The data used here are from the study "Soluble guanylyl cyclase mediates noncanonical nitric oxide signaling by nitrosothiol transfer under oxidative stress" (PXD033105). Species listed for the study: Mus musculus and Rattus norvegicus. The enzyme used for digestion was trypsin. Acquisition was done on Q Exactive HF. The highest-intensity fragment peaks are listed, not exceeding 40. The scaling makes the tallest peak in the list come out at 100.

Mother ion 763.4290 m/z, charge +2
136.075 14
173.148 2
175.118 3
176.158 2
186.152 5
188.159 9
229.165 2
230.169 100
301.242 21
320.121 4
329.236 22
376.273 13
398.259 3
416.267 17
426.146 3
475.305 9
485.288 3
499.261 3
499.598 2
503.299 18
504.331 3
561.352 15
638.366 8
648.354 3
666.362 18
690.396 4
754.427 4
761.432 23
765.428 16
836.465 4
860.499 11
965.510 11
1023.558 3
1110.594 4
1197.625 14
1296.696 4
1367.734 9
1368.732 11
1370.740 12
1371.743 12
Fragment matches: 376.273 (y1 +K(+229.16)) | 504.331 (y3 +GA) | 561.352 (y4 +G) | 690.396 (y5 +E) | 761.432 (y6 +A) | 860.499 (y7 +V) | 1023.558 (y8 +Y) | 1110.594 (y9 +S) | 1197.625 (y10 +S) | 329.236 (b1 +(+229.16)-V) | 416.267 (b2 +S) | 503.299 (b3 +S) | 666.362 (b4 +Y) | 765.428 (b5 +V) | 836.465 (b6 +A) | 965.510 (b7 +E) | 398.259 (b2-H2O) | 485.288 (b3-H2O) | 648.354 (b4-H2O) | 301.242 (a1) | 475.305 (a3) | 638.366 (a4) | 754.427 (precursor-H2O++) | 136.075 (imm Y) | 230.169 (tag ion)
Top hit: (+229.16)-VSSYVAEGGAK(+229.16)
P(correct): 0.99
Theoretical neutral mass: 1524.8554 Da | Error: -7.8 ppm | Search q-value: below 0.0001 | Precursor neutral mass: 1524.843 Da | Order not fixed by the main ion series: G9-A10